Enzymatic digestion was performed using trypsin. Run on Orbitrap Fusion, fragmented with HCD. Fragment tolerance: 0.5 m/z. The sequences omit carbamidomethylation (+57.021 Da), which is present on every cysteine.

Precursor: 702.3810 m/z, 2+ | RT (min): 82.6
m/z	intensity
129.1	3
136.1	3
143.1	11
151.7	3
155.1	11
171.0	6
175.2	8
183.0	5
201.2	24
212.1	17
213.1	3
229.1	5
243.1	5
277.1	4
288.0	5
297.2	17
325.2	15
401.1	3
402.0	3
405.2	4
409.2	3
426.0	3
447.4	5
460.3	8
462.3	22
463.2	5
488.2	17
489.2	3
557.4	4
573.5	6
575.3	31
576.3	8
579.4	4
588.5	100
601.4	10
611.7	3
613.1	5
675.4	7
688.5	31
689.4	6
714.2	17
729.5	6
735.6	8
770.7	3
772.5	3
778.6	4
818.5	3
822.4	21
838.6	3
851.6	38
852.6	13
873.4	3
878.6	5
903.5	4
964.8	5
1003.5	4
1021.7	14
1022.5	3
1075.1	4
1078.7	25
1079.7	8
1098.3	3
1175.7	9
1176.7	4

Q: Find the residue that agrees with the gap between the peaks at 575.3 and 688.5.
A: The two peaks differ by 113.2; this matches leucine or isoleucine (L/I), residue mass 113.1.

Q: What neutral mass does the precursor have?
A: It is 1402.747 Da, since (m/z − 1.00728) × 2 gives that value.

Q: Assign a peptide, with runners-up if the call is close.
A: DLPGGLYIIGTER
Confidence: near certain

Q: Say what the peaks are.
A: y1 at 175.2; y3 at 405.2; y4 at 462.3; y5 at 575.3; y6 at 688.5; y7 at 851.6; y9 at 1021.7; y10 at 1078.7; y11 at 1175.7; y11^2+ at 588.5; b2 at 229.1; y5-H2O at 557.4; b2-NH3 at 212.1; a2 at 201.2; immonium Y at 136.1; y4 13C at 463.2; y5 13C at 576.3; y6 13C at 689.4; y7 13C at 852.6; y9 13C at 1022.5; y10 13C at 1079.7; y11 13C at 1176.7

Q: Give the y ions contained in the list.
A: y1, y3, y4, y5, y6, y7, y9, y10 and y11.

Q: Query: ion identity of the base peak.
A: The ion at m/z 588.5 is y11^2+, corresponding to the last 11 residues (PGGLYIIGTER), charge 2+.

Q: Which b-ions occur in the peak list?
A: b2.

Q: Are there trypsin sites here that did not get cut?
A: Count: 0.